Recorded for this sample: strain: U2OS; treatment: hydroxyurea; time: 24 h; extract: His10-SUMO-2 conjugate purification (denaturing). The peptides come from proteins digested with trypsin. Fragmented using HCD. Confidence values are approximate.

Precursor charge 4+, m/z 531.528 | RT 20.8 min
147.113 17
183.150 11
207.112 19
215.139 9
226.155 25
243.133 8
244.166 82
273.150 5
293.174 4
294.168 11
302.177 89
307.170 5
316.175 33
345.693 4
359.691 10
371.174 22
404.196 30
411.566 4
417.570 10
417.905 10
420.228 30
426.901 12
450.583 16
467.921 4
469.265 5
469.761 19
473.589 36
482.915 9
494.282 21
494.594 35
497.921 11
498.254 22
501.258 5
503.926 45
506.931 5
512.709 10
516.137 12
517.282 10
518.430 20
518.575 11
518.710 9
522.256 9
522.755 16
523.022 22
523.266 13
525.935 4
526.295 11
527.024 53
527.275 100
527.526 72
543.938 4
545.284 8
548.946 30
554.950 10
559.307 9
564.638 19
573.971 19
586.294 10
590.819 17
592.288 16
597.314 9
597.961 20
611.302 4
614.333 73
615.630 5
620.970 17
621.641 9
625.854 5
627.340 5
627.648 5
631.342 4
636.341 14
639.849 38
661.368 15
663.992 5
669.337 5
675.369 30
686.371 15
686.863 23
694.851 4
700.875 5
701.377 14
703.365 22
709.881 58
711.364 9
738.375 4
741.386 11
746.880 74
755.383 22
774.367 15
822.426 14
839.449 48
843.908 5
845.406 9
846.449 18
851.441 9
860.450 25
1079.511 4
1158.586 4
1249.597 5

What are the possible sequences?
HRLSHSGLRPHAC[Carbamidomethyl]PLC[Carbamidomethyl]PK
Estimated probability: 0.99

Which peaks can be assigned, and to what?
y1 (147.11), y2-H2O (226.16), y2 (244.17), b2 (294.17), b5-H2O^2 (307.17), b5^2 (316.18), b6^2 (359.69), internal-C[Carbamidomethyl]PL (371.17), y3 (404.20), b11^3 (426.90), b12^3 (450.58), b4 (494.28), y13^3 (498.25), b13^3 (503.93), y4 (517.28), prec-H2O^4 (527.02), prec-NH3^4 (527.28), prec-NH3^4 M+1 (527.53), y14^3 (543.94), b15^3 (573.97), y5 (614.33), b5 (631.34), b11^2 (639.85), b12^2 (675.37), y12-NH3^2 (694.85), y12^2 (703.37), y13^2 (746.88), b13^2 (755.38), y6 (774.37), y7 (845.41), b15-H2O^2 (851.44), b15^2 (860.45), y9 (1079.51)

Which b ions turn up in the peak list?
b2, b4, b5, b6, b11, b12, b13 and b15.

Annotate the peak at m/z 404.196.
m/z 404.196 is assigned as y3, that is, the last 3 residues (CPK), charge 1+.

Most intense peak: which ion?
At m/z 527.275: prec-NH3^4, corresponding to the whole peptide after loss of ammonia.